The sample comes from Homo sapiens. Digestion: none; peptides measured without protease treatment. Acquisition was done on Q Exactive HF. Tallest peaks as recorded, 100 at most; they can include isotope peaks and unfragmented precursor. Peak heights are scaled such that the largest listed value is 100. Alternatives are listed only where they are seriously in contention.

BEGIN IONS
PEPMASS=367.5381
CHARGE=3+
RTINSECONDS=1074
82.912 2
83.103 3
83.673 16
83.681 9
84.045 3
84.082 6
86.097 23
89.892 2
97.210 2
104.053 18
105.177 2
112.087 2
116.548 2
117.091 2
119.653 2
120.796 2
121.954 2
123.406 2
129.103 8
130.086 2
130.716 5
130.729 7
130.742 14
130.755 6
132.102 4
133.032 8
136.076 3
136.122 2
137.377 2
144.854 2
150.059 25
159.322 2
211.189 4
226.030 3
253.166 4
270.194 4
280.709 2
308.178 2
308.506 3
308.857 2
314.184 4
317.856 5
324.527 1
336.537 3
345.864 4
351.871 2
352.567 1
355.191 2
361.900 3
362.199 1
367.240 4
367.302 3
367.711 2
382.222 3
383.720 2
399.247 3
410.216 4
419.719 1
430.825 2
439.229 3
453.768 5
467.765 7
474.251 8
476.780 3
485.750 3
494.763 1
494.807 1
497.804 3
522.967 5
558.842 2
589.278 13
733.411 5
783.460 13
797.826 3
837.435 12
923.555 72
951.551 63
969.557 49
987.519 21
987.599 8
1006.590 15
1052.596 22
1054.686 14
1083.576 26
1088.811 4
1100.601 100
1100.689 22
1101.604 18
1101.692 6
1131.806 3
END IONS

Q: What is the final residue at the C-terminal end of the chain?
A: M = methionine.

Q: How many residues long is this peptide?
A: 9 residues long.

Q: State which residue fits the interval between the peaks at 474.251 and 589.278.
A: Gap: 115.027 | Match: aspartate (D) | Residue mass: 115.027

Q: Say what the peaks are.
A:
150.059: y(1)+ +M
474.251: y(4)+ +RPA
589.278: y(5)+ +D
987.519: y(8)+ +RNK
270.194: b(2)+ +IR
314.184: b(5)++ +NKD
783.460: b(6)+ +R
951.551: b(8)+ +PA
485.750: y(8)-NH3++
253.166: b(2)-NH3+
383.720: b(6)-NH3++
467.765: b(8)-NH3++
923.555: a(8)+
1100.601: precursor+
399.247: RNK internal
84.082: K-NH3 immonium
86.097: L/I immonium
104.053: M immonium
112.087: R-NH3 immonium
1101.604: precursor+ isotope

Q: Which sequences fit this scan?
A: IRNKDRPAM 0.99

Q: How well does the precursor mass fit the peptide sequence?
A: A theoretical m/z of 367.5380 puts the error at +0.4 ppm.

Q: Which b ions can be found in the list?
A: b2, b5, b6 and b8.

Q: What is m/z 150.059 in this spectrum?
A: Ion y(1)+ is the peak at m/z 150.059: the last residue (M), charge 1+.

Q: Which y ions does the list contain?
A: y1, y4, y5 and y8.